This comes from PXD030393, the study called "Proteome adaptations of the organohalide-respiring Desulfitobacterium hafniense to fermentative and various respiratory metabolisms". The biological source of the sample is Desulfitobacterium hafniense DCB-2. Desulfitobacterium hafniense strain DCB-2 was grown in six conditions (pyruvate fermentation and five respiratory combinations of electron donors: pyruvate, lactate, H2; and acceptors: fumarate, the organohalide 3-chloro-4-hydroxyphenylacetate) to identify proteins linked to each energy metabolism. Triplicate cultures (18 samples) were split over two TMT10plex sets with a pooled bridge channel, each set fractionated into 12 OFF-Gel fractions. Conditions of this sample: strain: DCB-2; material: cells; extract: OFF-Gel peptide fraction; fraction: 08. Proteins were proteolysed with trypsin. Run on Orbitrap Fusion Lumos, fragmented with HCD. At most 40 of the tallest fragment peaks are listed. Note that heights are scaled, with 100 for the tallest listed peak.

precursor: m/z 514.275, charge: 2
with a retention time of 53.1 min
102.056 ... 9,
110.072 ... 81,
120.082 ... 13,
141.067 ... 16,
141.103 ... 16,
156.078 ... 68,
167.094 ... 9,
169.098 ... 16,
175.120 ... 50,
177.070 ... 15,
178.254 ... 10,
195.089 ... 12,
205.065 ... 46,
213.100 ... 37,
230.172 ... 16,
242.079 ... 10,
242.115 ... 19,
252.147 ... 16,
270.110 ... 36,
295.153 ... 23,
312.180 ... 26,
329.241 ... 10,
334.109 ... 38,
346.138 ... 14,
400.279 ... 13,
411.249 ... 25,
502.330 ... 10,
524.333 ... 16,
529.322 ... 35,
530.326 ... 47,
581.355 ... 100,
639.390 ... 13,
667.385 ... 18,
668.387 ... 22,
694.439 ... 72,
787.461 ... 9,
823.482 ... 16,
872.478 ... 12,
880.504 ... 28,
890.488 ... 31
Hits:
#1 M[Oxidation]GELGLVHR (0.99)
Modified residues: oxidation on M1
Matched intensity: 56%
Cleavages seen: 8 of 8
Protein's organism: Desulfitobacterium hafniense
Residues the ladder does not order: none
Peak assignments:
175.120,y1
312.180,y2
411.249,y3
524.333,y4
581.355,y5
694.439,y6
823.482,y7
880.504,y8
205.065,b2
334.109,b3
295.153,y2-NH3
141.067,b2-CH4SO
270.110,b3-CH4SO
177.070,a2
102.056,Imm-E
110.072,Imm-H